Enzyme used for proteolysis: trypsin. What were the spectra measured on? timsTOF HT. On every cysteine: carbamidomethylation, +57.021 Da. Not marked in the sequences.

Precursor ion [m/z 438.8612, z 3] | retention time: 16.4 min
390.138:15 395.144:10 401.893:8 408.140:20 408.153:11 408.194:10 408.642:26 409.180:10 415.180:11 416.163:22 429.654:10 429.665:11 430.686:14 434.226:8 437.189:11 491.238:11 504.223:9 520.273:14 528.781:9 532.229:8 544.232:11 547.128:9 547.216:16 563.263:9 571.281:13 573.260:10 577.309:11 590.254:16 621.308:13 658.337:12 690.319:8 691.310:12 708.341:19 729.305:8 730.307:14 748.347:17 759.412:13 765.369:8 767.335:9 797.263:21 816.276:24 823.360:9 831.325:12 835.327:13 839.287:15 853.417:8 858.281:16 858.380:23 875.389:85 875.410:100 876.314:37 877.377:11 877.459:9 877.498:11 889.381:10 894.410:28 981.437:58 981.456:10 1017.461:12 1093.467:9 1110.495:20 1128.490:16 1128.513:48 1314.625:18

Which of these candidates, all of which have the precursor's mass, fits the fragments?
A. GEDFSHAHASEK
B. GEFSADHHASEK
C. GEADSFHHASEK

Answer: B
Matched ions (b and y): 3 for A, 7 for B and 4 for C.

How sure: 99%
Fragment matches:
434.226	y4
571.281	y5
708.341	y6
823.360	y7
894.410	y8
981.437	y9
1128.513	y10
690.319	y6-H2O
691.310	y6-NH3
877.377	y8-NH3
1110.495	y10-H2O